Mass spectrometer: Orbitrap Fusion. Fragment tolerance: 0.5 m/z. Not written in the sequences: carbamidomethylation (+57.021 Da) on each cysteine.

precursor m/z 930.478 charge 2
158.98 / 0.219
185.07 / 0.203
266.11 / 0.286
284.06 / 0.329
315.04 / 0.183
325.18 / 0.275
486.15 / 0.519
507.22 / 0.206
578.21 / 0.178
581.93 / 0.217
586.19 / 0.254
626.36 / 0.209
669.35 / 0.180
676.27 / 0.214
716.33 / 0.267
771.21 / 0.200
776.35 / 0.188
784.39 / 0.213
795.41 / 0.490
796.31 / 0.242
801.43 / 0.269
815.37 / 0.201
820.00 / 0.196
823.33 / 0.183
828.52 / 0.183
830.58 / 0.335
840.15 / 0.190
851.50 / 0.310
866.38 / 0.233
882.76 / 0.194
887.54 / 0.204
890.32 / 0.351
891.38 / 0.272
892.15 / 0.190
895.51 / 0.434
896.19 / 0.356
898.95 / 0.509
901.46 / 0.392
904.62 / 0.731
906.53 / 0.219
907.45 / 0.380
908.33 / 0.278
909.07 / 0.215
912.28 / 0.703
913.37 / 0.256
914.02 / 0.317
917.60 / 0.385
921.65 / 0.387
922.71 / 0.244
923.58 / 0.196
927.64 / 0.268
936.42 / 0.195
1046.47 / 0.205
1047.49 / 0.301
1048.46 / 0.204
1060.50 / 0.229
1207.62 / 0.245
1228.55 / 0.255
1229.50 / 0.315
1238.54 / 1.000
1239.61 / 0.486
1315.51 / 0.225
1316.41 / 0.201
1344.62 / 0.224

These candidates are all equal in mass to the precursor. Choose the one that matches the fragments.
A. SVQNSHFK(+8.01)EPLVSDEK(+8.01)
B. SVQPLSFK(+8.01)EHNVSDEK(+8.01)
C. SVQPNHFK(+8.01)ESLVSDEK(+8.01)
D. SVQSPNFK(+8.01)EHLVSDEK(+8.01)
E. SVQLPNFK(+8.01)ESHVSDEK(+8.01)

Final answer: A, SVQNSHFK(+8.01)EPLVSDEK(+8.01).

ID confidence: 0.99
What each peak is: 486.15 [y4]; 795.41 [y7]; 921.65 [precursor-18^2]; 284.06 [y2]; 1047.49 [b9-18]; 266.11 [y2-18]; 716.33 [y12^2]; 1207.62 [y10]; 796.31 [y7 13C]; 1060.50 [y9]; 1344.62 [y11]; 158.98 [a2]; 581.93 [b10^2]; 936.42 [b8]; 315.04 [b3]